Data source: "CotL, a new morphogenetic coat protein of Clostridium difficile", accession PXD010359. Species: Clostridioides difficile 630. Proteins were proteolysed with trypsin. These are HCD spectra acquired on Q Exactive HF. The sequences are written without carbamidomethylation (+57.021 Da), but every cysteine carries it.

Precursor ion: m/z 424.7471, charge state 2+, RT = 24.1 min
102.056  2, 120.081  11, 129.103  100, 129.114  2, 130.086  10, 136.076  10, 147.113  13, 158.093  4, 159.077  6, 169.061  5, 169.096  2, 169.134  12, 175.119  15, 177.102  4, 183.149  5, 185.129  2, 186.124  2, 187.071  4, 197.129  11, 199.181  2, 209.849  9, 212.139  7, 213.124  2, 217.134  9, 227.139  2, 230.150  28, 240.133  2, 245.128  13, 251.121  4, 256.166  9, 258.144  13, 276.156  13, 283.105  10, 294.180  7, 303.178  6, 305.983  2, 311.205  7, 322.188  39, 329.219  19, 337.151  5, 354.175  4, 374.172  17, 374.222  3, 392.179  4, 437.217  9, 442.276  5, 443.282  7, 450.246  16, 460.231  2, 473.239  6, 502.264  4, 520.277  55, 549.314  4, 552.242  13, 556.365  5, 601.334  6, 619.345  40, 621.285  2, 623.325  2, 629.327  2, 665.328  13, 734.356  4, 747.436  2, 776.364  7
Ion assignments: 147.113 y1 +K, 276.156 y2 +E, 520.277 y4 +PF, 619.345 y5 +V, 747.436 y6 +K, 374.222 y6²⁺, 230.150 b2 +TK, 329.219 b3 +V, 129.103 y1-H2O, 130.086 y1-NH3, 258.144 y2-H2O, 502.264 y4-H2O, 601.334 y5-H2O, 212.139 b2-H2O, 213.124 b2-NH3, 311.205 b3-H2O, 374.172 int(PFE), 473.239 int(VPFE), 102.056 immonium E, 120.081 immonium F
Top hit: TKVPFEK (prob. 99%)
Modifications: none
Formula: C40H65N9O11
Calculated monoisotopic mass: 847.4804 Da
Error: -0.8 ppm
Protein match: Preprotein translocase, yajc subunit (CD630_28010, Q183N6)
Residues: 75-81
Organism: Clostridioides difficile
Stretches of unproven order: P4-F5